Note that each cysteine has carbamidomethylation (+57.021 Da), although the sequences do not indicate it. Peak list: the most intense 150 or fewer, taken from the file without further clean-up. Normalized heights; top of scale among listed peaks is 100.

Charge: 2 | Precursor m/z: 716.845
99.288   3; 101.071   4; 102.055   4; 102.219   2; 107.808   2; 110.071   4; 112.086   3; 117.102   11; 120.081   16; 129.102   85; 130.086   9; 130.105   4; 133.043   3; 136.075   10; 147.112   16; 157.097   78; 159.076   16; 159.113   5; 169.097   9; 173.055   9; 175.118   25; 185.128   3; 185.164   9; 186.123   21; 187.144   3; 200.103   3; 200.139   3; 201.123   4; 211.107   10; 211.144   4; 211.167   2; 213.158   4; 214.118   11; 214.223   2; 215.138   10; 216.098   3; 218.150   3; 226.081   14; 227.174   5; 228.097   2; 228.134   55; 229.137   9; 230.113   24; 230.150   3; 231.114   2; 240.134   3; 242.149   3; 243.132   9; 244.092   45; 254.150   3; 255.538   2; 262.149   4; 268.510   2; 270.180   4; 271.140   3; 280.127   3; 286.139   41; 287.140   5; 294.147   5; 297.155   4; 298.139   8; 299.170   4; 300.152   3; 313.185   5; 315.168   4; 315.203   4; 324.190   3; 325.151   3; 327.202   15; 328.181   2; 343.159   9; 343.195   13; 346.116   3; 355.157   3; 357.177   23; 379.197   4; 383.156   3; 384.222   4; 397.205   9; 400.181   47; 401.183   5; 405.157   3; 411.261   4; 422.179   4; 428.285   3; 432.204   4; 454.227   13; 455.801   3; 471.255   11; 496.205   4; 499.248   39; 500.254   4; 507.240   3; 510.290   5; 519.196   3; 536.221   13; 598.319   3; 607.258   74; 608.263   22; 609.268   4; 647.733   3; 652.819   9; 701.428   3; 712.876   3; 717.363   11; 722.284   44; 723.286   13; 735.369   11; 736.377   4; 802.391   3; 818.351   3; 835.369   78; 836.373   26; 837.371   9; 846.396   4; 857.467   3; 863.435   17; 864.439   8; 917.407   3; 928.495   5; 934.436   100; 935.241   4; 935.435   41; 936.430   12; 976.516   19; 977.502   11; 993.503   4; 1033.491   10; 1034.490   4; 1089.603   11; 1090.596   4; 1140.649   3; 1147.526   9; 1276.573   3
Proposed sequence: [+43.0058]-IENVVLDANCSR
Assignment confidence: 0.99
Modifications: carbamylation on the N-terminus
Formula: C57H97N19O22S
Calculated mass: 1431.6776 Da
Matched intensity: 61%
Bonds covered: 11 of 11
Protein match: Polyadenylate-binding protein-interacting protein 1 (PAIP1, Q9H074)
Location: 349-360
Organism: Homo sapiens
Stretches of unproven order: none
What each peak is: [(102.055, "imm(E)"), (112.086, "imm(R-NH3)"), (129.102, "a1"), (130.105, "a1 M+1"), (133.043, "imm(C(cam))"), (157.097, "b1"), (175.118, "y1"), (185.164, "int VL-CO"), (186.123, "int NV-CO"), (213.158, "int VL"), (214.118, "int NV"), (216.098, "int EN-CO"), (226.081, "int EN-H2O"), (244.092, "int EN"), (262.149, "y2"), (286.139, "b2"), (287.140, "b2 M+1"), (300.152, "int LDA"), (313.185, "int NVV"), (325.151, "int ENV-H2O"), (343.159, "int ENV"), (346.116, "int ANC"), (383.156, "b3-NH3"), (400.181, "b3"), (401.183, "b3 M+1"), (405.157, "y3-NH3"), (422.179, "y3"), (471.255, "a4"), (499.248, "b4"), (500.254, "b4 M+1"), (519.196, "y4-NH3"), (536.221, "y4"), (598.319, "b5"), (607.258, "y5"), (608.263, "y5 M+1"), (609.268, "y5 M+2"), (722.284, "y6"), (723.286, "y6 M+1"), (835.369, "y7"), (836.373, "y7 M+1"), (837.371, "y7 M+2"), (917.407, "y8-NH3"), (934.436, "y8"), (935.435, "y8 M+1"), (936.430, "y8 M+2"), (993.503, "b9-H2O")]

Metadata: The specimen is from Homo sapiens. Sample conditions: material: lung tissue; clinical group: lung squamous cell carcinoma tumor; method: label-free LC-MS/MS, Q Exactive, basic reversed-phase fractionation; fraction: bRPLC fraction 11. Protein cleavage by trypsin. Dissociation method: HCD.